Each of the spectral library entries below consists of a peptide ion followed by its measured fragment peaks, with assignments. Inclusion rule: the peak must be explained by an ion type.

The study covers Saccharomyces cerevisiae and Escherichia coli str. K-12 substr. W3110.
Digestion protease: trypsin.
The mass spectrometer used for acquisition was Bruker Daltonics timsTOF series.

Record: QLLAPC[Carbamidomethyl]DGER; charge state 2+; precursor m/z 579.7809
(214.157, 2) (a(2))
(242.149, 3) (b(2))
(337.224, 6) (b(3)-H2O)
(338.206, 5) (b(3)-NH3)
(355.240, 3) (b(3))
(361.183, 18) (y(3))
(408.257, 3) (b(4)-H2O)
(476.211, 10) (y(4))
(636.234, 15) (y(5))
(716.271, 4) (y(6)-NH3)
(733.290, 100) (y(6))
(780.371, 4) (b(7)-H2O)
(804.325, 33) (y(7))
(899.395, 3) (y(8)-H2O)
(917.414, 50) (y(8))
(1030.497, 7) (y(9))
(1158.559, 4) (precursor)
Confidence: confident, 99%